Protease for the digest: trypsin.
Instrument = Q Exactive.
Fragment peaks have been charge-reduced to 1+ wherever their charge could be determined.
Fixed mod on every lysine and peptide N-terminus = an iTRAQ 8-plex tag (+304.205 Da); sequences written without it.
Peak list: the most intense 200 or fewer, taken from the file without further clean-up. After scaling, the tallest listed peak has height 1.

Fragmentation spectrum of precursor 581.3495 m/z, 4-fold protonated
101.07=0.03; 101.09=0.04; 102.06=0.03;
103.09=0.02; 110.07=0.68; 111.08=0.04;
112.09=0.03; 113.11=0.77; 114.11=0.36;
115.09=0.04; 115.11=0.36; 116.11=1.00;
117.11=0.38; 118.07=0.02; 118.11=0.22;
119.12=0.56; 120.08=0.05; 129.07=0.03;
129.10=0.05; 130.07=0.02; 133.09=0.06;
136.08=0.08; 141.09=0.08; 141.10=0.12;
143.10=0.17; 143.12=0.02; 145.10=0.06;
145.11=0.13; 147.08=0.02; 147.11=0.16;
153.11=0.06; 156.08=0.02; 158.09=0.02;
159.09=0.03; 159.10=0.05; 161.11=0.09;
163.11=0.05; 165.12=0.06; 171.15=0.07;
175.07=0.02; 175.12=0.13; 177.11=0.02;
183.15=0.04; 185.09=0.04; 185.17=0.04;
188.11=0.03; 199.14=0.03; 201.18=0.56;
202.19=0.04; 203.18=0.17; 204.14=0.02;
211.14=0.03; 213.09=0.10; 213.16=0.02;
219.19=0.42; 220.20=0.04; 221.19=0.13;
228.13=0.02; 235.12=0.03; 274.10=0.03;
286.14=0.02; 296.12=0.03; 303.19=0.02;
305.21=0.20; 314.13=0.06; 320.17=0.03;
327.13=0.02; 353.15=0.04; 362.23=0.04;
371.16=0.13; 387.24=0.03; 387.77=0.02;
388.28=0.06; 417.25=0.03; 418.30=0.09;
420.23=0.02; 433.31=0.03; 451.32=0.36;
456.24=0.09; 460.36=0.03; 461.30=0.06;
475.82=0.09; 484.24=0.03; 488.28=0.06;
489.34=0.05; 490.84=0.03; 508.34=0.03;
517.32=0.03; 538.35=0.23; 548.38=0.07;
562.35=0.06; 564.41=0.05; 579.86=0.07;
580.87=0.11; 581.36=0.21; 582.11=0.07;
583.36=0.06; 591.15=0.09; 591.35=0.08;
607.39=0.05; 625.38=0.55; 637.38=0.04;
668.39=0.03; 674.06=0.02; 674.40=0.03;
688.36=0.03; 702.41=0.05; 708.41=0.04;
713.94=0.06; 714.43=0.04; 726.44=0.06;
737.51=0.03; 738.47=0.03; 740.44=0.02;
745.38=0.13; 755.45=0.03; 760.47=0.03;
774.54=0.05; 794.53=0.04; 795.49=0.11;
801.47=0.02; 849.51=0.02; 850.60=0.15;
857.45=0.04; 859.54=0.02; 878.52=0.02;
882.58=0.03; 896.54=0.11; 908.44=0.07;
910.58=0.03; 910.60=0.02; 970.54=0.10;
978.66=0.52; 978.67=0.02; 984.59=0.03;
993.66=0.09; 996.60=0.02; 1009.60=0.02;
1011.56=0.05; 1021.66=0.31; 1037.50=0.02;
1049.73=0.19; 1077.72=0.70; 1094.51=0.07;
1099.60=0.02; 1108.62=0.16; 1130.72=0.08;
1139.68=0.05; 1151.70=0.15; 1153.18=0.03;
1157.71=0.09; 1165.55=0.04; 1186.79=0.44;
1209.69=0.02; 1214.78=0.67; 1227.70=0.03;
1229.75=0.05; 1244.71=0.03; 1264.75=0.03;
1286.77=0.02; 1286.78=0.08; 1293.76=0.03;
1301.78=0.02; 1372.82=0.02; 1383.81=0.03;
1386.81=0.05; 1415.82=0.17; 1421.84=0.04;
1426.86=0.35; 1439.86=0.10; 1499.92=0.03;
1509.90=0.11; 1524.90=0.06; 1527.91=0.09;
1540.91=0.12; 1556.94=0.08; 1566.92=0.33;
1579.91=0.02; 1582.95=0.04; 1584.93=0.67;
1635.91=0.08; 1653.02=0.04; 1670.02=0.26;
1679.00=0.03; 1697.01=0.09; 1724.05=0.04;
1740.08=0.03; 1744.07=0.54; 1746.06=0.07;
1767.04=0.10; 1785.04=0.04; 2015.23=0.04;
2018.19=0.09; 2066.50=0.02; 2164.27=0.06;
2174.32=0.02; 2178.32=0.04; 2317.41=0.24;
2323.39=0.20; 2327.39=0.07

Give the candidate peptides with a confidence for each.
LKQVHPDTGISSK (almost certain)

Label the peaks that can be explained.
m/z 451.32: y1
m/z 538.35: y2
m/z 625.38: y3
m/z 738.47: y4
m/z 795.49: y5
m/z 896.54: y6
m/z 1011.56: y7
m/z 1108.62: y8
m/z 418.30: b1
m/z 850.60: b2
m/z 978.66: b3
m/z 1077.72: b4
m/z 1214.78: b5
m/z 1426.86: b7
m/z 713.94: b7^2+
m/z 1527.91: b8
m/z 1584.93: b9
m/z 849.51: b10^2+
m/z 1785.04: b11
m/z 878.52: y6-H2O
m/z 1509.90: b8-H2O
m/z 755.45: b8-H2O^2+
m/z 1566.92: b9-H2O
m/z 1767.04: b11-H2O
m/z 1049.73: a4
m/z 1186.79: a5
m/z 1499.92: a8
m/z 1556.94: a9
m/z 147.08: SS-CO internal
m/z 175.07: SS internal
m/z 185.09: PD-CO internal
m/z 213.09: PD internal
m/z 228.13: QV internal
m/z 235.12: HP internal
m/z 274.10: DTG internal
m/z 296.12: PDT-H2O internal
m/z 314.13: PDT internal
m/z 371.16: PDTG internal
m/z 484.24: PDTGI internal
m/z 101.07: Imm-Q
m/z 110.07: Imm-H
m/z 305.21: whole tag
m/z 113.11: reporter ion
m/z 114.11: reporter ion
m/z 115.11: reporter ion
m/z 116.11: reporter ion
m/z 117.11: reporter ion
m/z 118.11: reporter ion
m/z 119.12: reporter ion
m/z 111.08: Imm-H iso1
m/z 714.43: b7^2+ iso1

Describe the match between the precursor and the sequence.
Referenced to the computed m/z of 581.3532, the error is -6.3 ppm.

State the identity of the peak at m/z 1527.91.
m/z 1527.91 is b8: the first 8 residues (LKQVHPDT), charge 1+.

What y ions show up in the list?
y1, y2, y3, y4, y5, y6, y7 and y8.